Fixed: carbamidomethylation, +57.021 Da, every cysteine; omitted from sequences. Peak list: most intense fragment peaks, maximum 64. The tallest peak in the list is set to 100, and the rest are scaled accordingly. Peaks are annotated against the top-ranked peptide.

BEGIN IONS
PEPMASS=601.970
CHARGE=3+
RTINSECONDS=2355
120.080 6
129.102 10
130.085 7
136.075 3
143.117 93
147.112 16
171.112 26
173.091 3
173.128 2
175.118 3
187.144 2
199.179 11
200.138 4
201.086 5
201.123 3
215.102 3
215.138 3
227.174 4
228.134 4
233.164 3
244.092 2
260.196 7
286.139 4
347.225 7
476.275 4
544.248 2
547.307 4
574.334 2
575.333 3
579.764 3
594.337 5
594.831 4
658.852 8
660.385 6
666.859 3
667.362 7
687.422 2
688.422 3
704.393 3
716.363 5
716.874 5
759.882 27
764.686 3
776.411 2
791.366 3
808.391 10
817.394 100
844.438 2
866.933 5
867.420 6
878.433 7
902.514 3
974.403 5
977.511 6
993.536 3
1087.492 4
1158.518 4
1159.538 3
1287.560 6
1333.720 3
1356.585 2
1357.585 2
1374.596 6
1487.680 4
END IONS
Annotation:
147.112	y1 +K
260.196	y2 +L
347.225	y3 +S
476.275	y4 +E
547.307	y5 +A
660.385	y6 +L
902.514	y8 +EI
594.337	y10 2+ +ER
658.852	y11 2+ +E
716.363	y12 2+ +D
759.882	y13 2+ +S
817.394	y14 2+ +D
866.933	y15 2+ +V
171.112	b2 +AV
286.139	b3 +D
129.102	y1-H2O
130.085	y1-NH3
808.391	y14-H2O 2+
143.117	a2
173.091	internal AE-CO
173.128	internal SL-CO
199.179	internal IL-CO
201.086	internal AE
201.123	internal SL
215.102	internal VD
227.174	internal IL
Sequences that fit: {"AVDSDEEREILAESLK": "confident, 99%"}
Formula: C75H126N20O31
Share of listed intensity explained: 73%
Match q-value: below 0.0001
From protein: Nuclear pore complex protein 5 (npp-5, Q19131)
Order taken from the database: E7-R8, E9-I10

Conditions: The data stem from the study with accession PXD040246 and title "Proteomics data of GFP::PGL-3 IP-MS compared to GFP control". Sampled organism(s): Caenorhabditis elegans. Recorded for this sample: material: embryos; treatment: heat stress (26 °C); extract: GFP-Trap immunoprecipitation. Proteins were proteolysed with trypsin. Instrument: Orbitrap Exploris 480; fragmentation: HCD.